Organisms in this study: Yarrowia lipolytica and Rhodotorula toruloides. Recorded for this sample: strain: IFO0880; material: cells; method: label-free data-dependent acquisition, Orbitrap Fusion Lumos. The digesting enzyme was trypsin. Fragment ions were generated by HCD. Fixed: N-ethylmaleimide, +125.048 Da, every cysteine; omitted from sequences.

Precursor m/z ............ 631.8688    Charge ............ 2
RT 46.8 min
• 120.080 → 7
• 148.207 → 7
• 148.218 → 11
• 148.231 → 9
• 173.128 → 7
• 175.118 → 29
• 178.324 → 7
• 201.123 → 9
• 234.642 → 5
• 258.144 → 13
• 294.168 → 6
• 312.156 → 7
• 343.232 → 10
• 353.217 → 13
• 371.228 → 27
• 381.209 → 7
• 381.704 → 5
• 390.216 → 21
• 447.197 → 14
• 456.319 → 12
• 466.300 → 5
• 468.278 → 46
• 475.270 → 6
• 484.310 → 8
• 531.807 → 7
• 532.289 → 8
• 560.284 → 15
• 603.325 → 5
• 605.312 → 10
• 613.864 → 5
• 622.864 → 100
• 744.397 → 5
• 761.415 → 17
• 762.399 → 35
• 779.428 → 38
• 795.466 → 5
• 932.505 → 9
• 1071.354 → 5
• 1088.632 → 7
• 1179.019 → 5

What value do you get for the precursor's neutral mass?
The neutral mass is 1261.723 Da, from (m/z − 1.00728) × 2.

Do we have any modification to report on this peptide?
No, none.

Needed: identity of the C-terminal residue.
That is arginine (R).

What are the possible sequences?
LSIGIPVDHRR 0.99

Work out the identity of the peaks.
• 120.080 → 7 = ?
• 148.207 → 7 = ?
• 148.218 → 11 = ?
• 148.231 → 9 = ?
• 173.128 → 7 = a2
• 175.118 → 29 = y1
• 178.324 → 7 = ?
• 201.123 → 9 = b2
• 234.642 → 5 = ?
• 258.144 → 13 = SIG internal
• 294.168 → 6 = HR internal
• 312.156 → 7 = PVD internal
• 343.232 → 10 = a4
• 353.217 → 13 = b4-H2O
• 371.228 → 27 = b4
• 381.209 → 7 = y6-H2O^2
• 381.704 → 5 = y6-NH3^2
• 390.216 → 21 = y6^2
• 447.197 → 14 = ?
• 456.319 → 12 = a5
• 466.300 → 5 = b5-H2O
• 468.278 → 46 = y3
• 475.270 → 6 = y8^2
• 484.310 → 8 = b5
• 531.807 → 7 = y9^2
• 532.289 → 8 = ?
• 560.284 → 15 = ?
• 603.325 → 5 = ?
• 605.312 → 10 = PVDHR internal
• 613.864 → 5 = ?
• 622.864 → 100 = prec-H2O^2
• 744.397 → 5 = ?
• 761.415 → 17 = y6-H2O
• 762.399 → 35 = y6-NH3
• 779.428 → 38 = y6
• 795.466 → 5 = b8
• 932.505 → 9 = b9
• 1071.354 → 5 = ?
• 1088.632 → 7 = b10
• 1179.019 → 5 = ?

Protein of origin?
60S ribosomal protein l13 (Rt10032_c19g6116, A0A511KP04, Rhodotorula toruloides), residues 128 to 138 (not unique: other genes encoding it, 3).

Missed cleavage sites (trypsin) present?
1 altogether: after R10.

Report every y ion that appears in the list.
y1, y3, y6, y8 and y9.

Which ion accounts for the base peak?
The peak at m/z 622.864 is assigned to prec-H2O^2, which represents the whole peptide after loss of water.